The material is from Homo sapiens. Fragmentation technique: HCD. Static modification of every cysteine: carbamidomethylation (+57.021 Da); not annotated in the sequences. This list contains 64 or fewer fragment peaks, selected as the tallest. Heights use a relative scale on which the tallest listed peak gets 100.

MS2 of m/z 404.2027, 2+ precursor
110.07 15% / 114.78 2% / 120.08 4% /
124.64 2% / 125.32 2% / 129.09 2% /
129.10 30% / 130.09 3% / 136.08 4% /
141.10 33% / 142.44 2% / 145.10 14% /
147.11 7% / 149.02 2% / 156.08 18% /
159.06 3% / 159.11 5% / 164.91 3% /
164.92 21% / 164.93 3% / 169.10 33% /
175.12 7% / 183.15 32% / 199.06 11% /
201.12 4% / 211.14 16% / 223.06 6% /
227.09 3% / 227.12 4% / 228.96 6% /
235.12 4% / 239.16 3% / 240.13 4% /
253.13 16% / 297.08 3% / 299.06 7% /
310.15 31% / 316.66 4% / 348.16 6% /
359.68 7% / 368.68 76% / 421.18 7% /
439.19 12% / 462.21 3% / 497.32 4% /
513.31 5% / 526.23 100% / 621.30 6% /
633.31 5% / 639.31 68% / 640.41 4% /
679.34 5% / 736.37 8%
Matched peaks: 110.07 imm(H); 141.10 a(2); 156.08 y(1); 169.10 b(2); 183.15 internal-PL-CO; 201.12 internal-LS; 211.14 internal-PL; 235.12 y(2)-H2O; 253.13 y(2); 310.15 y(3); 359.68 y(7)-H2O²⁺; 368.68 y(7)²⁺; 421.18 y(4)-H2O; 439.19 y(4); 526.23 y(5); 621.30 y(6)-H2O; 639.31 y(6); 736.37 y(7)
Likeliest peptide: APLSEGPH
Certainty: confident
Other possibilities: nothing close
Modified residues: none; Formula: C35H54N10O12; Calculated monoisotopic mass: 806.3923 Da; Cleavages seen: 7 of 7; Protein match: B-cell receptor CD22 (CD22, P20273); Observed mass: 806.391 Da; Order not fixed by the main ion series: none